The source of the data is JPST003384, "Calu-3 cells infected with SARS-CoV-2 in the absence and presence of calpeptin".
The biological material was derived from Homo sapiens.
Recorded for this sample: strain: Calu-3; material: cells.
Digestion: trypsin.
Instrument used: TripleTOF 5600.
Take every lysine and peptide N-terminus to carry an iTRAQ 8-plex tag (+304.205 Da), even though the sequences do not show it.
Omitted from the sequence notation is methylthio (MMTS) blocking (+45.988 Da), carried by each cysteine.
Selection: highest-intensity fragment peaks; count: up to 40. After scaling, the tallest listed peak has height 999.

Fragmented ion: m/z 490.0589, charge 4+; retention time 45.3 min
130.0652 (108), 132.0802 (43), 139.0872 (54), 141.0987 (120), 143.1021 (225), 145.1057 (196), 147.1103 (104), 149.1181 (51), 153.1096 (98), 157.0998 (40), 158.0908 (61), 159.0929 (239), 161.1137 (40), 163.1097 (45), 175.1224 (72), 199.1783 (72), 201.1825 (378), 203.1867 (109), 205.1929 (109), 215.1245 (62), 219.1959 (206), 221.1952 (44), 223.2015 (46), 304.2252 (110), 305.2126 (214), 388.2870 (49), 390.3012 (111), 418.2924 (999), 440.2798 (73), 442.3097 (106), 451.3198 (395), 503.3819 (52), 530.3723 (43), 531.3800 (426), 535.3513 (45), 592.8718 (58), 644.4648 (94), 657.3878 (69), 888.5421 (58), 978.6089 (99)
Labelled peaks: 159.0929 W immonium | 305.2126 cleaved tag | 390.3012 a1 | 418.2924 b1 | 442.3097 y2++ | 451.3198 y1 | 503.3819 a2 | 531.3800 b2 | 535.3513 y3++ | 592.8718 y4++ | 644.4648 b3 | 657.3878 y5++ | 888.5421 b5
Likeliest peptide: ILIEDWKK
Est. probability: 99%
PTMs: only the fixed ones
Formula: C71[13C]21H153N20[15N]3O22
Precursor error: -5.7 ppm
Matched intensity: 52%
Cleavages seen: 7 of 7
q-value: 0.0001
Observed mass: 1956.206 Da
Residues whose order the peaks leave open: none